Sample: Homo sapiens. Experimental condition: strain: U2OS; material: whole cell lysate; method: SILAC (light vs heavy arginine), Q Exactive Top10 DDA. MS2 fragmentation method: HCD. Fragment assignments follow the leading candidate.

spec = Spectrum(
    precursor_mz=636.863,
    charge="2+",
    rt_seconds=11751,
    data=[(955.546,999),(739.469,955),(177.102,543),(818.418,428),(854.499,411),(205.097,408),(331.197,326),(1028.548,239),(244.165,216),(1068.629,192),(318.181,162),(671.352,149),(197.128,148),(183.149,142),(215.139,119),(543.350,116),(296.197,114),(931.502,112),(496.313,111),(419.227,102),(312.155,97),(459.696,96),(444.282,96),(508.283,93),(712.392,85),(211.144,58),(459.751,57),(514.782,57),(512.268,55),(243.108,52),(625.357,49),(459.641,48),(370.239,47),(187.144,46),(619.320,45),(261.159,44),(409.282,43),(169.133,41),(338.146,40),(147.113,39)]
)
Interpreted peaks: y1 at 147.113, y2 at 244.165, y3 at 331.197, y4 at 444.282, y5 at 543.350, y7 at 739.469, y7++ at 370.239, y8 at 854.499, y9 at 955.546, y10 at 1068.629, b2 at 205.097, b3 at 318.181, b4 at 419.227, a2 at 177.102, PV-CO internal at 169.133, IT-CO internal at 187.144, PV internal at 197.128, IT internal at 215.139, FI internal at 261.159, PVV internal at 296.197, DPV internal at 312.155, PVVL internal at 409.282, PVVLS internal at 496.313
Proposed peptide: GFITDPVVLSPK 99%
Modifications: none
Monoisotopic mass: 1271.7125 Da
Intensity explained: 75%
Protein match: Inosine-5'-monophosphate dehydrogenase 2 (IMPDH2, P12268)
Location: 113-124
Species: Homo sapiens
Neutral mass: 1271.711 Da
Stretches of unproven order: G1-F2, P6-V7